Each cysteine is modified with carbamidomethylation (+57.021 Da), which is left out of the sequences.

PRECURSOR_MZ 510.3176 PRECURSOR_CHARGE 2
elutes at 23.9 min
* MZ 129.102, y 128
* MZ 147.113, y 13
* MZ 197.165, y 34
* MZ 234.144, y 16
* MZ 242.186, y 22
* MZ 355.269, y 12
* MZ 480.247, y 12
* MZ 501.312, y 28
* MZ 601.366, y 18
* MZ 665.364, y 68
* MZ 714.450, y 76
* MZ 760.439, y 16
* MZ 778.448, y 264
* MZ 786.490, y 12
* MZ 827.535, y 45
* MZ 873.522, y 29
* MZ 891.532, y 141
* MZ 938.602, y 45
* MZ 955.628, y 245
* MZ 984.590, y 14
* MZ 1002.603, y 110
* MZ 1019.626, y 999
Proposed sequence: KILGKM(ox)VSK - very strong, 99%
Mods: oxidation on M6
Formula: C45H86N12O12S
Precursor mass error: -0.2 ppm
Explained intensity: 81%
Bonds covered: 6 of 8
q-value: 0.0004
Order taken from the database: G4-K5, M6-V7
Fragment matches:
* MZ 129.102, y 128, assignment y1-H2O
* MZ 147.113, y 13, assignment y1
* MZ 197.165, y 34, assignment n/a
* MZ 234.144, y 16, assignment y2
* MZ 242.186, y 22, assignment b2
* MZ 355.269, y 12, assignment b3
* MZ 480.247, y 12, assignment y4
* MZ 501.312, y 28, assignment precursor-H2O 2+
* MZ 601.366, y 18, assignment y6-CH4SO
* MZ 665.364, y 68, assignment y6
* MZ 714.450, y 76, assignment y7-CH4SO
* MZ 760.439, y 16, assignment y7-H2O
* MZ 778.448, y 264, assignment y7
* MZ 786.490, y 12, assignment b7
* MZ 827.535, y 45, assignment y8-CH4SO
* MZ 873.522, y 29, assignment b8
* MZ 891.532, y 141, assignment y8
* MZ 938.602, y 45, assignment n/a
* MZ 955.628, y 245, assignment n/a
* MZ 984.590, y 14, assignment n/a
* MZ 1002.603, y 110, assignment n/a
* MZ 1019.626, y 999, assignment precursor

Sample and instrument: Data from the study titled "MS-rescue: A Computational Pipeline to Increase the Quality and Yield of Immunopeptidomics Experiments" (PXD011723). The sample was taken from Homo sapiens. Sample conditions: strain: Jurkat; material: cells; health: T-cell acute lymphoblastic leukemia; treatment: lysis with sodium deoxycholate; dose: 0.25% (w/v); extract: HLA class I immunoprecipitation (W6/32); fraction: pooled odd fractions. The workflow contained no protease digestion step. Which instrument? Orbitrap Fusion Lumos.